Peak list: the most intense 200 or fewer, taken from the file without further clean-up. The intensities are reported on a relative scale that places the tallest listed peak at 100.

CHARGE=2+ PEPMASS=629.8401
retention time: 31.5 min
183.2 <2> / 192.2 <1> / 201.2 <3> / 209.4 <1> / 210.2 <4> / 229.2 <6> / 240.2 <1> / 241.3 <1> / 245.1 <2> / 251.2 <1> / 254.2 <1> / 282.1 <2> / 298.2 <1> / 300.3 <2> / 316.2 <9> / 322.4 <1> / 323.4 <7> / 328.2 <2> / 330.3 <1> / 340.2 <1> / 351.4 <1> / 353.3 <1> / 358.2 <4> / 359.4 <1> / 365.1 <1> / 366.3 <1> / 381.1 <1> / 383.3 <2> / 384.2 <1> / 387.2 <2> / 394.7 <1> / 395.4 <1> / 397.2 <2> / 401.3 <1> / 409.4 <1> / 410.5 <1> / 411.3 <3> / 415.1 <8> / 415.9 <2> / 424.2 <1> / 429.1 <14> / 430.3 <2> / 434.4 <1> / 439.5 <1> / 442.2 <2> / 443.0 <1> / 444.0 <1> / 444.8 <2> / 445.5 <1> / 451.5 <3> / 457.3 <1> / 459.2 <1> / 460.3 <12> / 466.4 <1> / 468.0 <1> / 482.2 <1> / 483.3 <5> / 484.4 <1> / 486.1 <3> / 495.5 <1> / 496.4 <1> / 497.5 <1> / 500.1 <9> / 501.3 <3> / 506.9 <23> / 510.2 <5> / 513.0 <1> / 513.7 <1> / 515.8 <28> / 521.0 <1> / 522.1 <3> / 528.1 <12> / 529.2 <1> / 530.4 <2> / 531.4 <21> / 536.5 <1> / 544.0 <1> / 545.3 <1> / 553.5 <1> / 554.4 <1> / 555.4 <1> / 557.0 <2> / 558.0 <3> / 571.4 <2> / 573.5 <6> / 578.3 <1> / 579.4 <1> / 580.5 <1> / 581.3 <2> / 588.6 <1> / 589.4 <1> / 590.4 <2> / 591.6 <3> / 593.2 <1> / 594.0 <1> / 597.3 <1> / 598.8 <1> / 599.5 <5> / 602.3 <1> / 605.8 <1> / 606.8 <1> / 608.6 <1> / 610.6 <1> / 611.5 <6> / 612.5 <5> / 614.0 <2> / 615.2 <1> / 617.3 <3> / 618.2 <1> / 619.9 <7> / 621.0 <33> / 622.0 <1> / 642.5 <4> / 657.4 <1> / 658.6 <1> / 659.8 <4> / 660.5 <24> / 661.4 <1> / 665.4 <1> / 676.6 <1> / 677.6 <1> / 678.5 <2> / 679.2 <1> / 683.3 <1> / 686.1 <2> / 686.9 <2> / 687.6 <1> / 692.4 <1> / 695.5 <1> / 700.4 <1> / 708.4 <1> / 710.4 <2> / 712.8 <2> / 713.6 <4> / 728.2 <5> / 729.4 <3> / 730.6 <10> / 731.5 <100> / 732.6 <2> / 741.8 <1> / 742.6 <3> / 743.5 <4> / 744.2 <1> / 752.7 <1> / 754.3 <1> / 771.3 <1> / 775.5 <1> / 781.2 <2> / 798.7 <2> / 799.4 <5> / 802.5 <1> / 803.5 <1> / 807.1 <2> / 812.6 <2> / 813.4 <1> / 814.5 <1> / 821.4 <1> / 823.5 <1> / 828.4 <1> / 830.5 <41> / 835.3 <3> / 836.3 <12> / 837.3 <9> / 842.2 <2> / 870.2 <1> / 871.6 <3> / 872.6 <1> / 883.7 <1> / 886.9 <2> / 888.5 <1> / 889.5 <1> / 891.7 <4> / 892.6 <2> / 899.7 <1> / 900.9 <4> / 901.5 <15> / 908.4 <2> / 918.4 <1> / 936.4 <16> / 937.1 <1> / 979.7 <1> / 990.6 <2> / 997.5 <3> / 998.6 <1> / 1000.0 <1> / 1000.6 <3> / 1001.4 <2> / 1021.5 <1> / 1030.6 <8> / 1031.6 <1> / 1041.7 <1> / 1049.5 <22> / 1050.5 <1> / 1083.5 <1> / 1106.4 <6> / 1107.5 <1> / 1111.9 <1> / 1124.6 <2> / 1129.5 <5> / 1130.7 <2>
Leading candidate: LDEAVAEAHLGK(+6.02) (99%)
Chemical formula: C48[13C]6H89N15O19
Calculated monoisotopic mass: 1257.6660 Da
Error: -0.3 ppm
Cleavages seen: 9 of 11
Observed mass: 1257.666 Da
Marked peaks: 201.2 a2, 210.2 y2, 229.2 b2, 323.4 y3, 358.2 b3, 411.3 b4-H2O, 429.1 b4, 430.3 b4 isotope, 460.3 y4, 506.9 y10-H2O++, 510.2 b5-H2O, 515.8 y10++, 528.1 b5, 529.2 b5 isotope, 531.4 y5, 571.4 a6, 621.0 prec-H2O++, 642.5 y6-H2O, 660.5 y6, 661.4 y6 isotope, 731.5 y7, 732.6 y7 isotope, 799.4 b8, 812.6 y8-H2O, 813.4 y8-H2O isotope, 830.5 y8, 901.5 y9, 936.4 b9, 1030.6 y10, 1031.6 y10 isotope, 1049.5 b10, 1050.5 b10 isotope

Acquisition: Sample organism: Mus musculus. The study asks which proteins are induced by TGFβ in the mouse pituitary cell line TtT/GF, which has folliculostellate and pericyte-like properties. SILAC was used: vehicle-treated cells in light medium were mixed with heavy-labelled cells treated with TGFβ or with the TGFβ receptor I inhibitor SB431542, in three experiments, with fractionated samples measured twice. Recorded for this sample: strain: TtT/GF; material: cultured cells; silac mix: vehicle (light) and SB431542 TGFβ receptor I inhibitor (heavy); fraction: fraction 4. The peptides come from proteins digested with trypsin. These spectra were measured on LTQ Orbitrap. Fragments were measured at unit resolution, so match them within 0.5 m/z.